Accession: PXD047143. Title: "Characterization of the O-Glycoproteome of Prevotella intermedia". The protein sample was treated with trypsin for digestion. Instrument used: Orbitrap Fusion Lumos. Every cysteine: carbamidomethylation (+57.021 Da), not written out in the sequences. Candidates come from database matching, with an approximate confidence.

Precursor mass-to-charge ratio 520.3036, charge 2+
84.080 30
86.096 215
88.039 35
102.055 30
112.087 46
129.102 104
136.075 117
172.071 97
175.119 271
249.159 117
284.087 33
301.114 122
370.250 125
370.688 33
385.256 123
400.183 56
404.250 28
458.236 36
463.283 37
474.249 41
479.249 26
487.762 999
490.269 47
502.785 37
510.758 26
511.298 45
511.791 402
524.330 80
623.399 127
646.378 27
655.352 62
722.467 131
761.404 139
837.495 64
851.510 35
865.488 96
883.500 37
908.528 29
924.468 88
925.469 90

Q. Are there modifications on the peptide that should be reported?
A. No, none.

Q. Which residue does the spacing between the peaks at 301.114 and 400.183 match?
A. Observed 99.069, residue mass 99.068, matched to valine (V).

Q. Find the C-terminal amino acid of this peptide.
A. R, arginine.

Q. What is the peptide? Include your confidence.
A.
* NGEVVRPLR [0.99]

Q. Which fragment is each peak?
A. Imm-L/I (86.096); Imm-E (102.055); Imm-R-NH3 (112.087); b2 (172.071); y1 (175.119); b3-NH3 (284.087); b3 (301.114); y6++ (370.250); y3 (385.256); b4 (400.183); y8++ (463.283); precursor-H2O++ (511.298); precursor-NH3++ (511.791); y4-NH3 (524.330); y5-NH3 (623.399); b6 (655.352); y6-NH3 (722.467); a8 (837.495); y7-NH3 (851.510); b8 (865.488); y8-NH3 (908.528)
Another precursor seems to contribute: IYDEIKEK, charge 2, m/z 519.28; its peaks: y3 (404.250); y5 (646.378); y6 (761.404); y7 (924.468)